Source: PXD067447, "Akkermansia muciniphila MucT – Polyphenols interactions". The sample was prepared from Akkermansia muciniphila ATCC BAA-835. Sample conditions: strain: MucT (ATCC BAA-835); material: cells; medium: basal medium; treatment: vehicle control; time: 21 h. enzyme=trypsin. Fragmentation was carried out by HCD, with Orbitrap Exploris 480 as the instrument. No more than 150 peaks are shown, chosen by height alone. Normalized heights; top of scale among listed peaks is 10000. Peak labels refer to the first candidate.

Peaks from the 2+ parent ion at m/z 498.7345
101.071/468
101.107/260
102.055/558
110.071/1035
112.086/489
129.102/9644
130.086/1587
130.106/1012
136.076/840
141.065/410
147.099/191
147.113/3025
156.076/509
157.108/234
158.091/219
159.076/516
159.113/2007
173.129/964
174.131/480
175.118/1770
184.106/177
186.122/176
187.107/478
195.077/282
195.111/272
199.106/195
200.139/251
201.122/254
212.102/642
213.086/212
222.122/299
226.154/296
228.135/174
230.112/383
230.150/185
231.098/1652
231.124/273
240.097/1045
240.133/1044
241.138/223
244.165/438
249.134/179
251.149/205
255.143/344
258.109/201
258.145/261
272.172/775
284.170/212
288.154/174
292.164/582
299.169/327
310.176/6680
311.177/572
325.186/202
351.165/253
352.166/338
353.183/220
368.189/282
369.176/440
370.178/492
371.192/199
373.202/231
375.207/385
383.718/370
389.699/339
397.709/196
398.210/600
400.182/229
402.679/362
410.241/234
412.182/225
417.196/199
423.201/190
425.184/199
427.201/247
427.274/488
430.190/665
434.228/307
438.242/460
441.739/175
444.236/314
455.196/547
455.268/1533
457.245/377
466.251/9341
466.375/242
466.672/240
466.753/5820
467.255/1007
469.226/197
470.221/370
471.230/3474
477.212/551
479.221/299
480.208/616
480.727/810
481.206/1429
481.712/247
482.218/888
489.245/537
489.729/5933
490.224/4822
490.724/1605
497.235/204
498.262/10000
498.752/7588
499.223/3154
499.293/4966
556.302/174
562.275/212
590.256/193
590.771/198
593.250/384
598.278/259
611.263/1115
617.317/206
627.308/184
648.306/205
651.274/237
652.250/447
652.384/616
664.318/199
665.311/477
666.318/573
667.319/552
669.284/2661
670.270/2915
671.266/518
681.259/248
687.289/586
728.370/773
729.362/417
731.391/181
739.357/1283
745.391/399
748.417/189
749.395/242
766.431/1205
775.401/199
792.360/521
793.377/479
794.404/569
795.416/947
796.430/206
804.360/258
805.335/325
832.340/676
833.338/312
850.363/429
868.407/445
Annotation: y1 +K 147.113; y2 +Y 310.176; y4 +GD 482.218; y5 +E 611.263; y6 +K 739.357; y6(2+) 370.178; y7 +E 868.407; b2 +QE 258.109; b6 687.289; b7 +Y 850.363; y1-H2O 129.102; y1-NH3 130.086; y2-H2O 292.164; y5-H2O 593.250; b2-H2O 240.097; b3-H2O 368.189; b3-NH3 369.176; b6-H2O 669.284; b6-NH3 670.270; b7-H2O 832.340; a1 101.071; a2 230.112; parent-H2O(2+) 489.729; parent-NH3(2+) 490.224; int(KEGD) 430.190; imm(K) 101.107; imm(E) 102.055; imm(Y) 136.076; y1-H2O+i 130.106; y2+i 311.177; parent-NH3(2+)+i 490.724; b7-H2O+i 833.338
Peptide matches: {"QEKEGDYK": "99%"}
PTMs: none
Explained intensity: 37%
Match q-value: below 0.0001
From protein: DUF4398 domain-containing protein (Amuc_1904, B2UNK2)
Residues: 41-48
Organism: Akkermansia muciniphila